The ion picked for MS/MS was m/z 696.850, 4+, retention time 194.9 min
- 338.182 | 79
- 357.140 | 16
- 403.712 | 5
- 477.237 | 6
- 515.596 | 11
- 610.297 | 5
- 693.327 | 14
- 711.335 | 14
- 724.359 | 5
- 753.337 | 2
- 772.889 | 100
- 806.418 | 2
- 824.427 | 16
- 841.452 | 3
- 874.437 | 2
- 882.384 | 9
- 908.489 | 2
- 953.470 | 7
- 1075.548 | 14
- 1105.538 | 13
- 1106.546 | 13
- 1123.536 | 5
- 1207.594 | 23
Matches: {"GHSQSLTLESTVPGSDLSFFKLDYR": 0.90}
PTMs: none
Elemental formula: C124H190N32O41
Calculated mass: 2783.3766 Da
Matched intensity: 82%
Observed mass: 2783.371 Da
Interpreted peaks: y2 (338.182); int(PGSD) (357.140); b8-18^2 (403.712); b9^2 (477.237); y13^3 (515.596); b6 (610.297); b7-18 (693.327); b7 (711.335); y12^2 (724.359); y13^2 (772.889); b8-18 (806.418); b8 (824.427); y6 (841.452); b9 (953.470); y8 (1075.548); b11-18 (1123.536)

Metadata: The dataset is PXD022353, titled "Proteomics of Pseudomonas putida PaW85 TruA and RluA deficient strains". The sample material stems from Pseudomonas putida KT2440. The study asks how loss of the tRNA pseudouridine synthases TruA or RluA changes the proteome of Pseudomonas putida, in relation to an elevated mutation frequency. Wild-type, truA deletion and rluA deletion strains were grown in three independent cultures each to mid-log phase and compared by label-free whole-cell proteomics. Sample conditions: strain: PaW85 (KT2440 isogenic); material: whole cells; genotype: wild type; medium: M9 glucose + casamino acids; time: mid-log phase. Digest: trypsin. Instrument used: LTQ Orbitrap XL.